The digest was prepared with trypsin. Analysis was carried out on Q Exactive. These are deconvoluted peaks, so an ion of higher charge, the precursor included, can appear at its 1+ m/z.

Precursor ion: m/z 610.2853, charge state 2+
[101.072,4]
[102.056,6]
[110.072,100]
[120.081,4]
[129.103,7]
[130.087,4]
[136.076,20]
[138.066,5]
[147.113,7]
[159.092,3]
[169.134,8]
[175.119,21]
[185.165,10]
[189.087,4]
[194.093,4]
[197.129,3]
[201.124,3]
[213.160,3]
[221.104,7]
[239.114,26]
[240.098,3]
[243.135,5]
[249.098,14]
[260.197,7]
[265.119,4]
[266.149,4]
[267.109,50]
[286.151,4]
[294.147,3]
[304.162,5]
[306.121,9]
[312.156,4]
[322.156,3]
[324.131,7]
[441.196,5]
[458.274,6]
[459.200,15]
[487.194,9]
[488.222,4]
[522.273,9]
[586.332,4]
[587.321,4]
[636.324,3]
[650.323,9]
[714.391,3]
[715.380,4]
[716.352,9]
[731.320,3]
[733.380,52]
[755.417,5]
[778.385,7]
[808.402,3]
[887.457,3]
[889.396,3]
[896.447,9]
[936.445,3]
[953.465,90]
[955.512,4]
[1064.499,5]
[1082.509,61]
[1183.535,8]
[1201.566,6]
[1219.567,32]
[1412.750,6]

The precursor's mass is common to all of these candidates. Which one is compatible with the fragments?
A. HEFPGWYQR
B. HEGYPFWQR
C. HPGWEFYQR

B - HEGYPFWQR.

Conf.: firm, 99%
Marked peaks: 101.072 -> immonium Q | 102.056 -> immonium E | 110.072 -> immonium H | 120.081 -> immonium F | 136.076 -> immonium Y | 159.092 -> immonium W | 175.119 -> y1 | 239.114 -> a2 | 249.098 -> b2-H2O | 267.109 -> b2 | 286.151 -> y2-NH3 | 306.121 -> b3-H2O | 324.131 -> b3 | 459.200 -> b7^2+ | 487.194 -> b4 | 636.324 -> y4 | 716.352 -> y5-NH3 | 731.320 -> b6 | 733.380 -> y5 | 896.447 -> y6 | 936.445 -> y7-NH3 | 953.465 -> y7 | 1064.499 -> y8-H2O | 1082.509 -> y8 | 1219.567 -> prec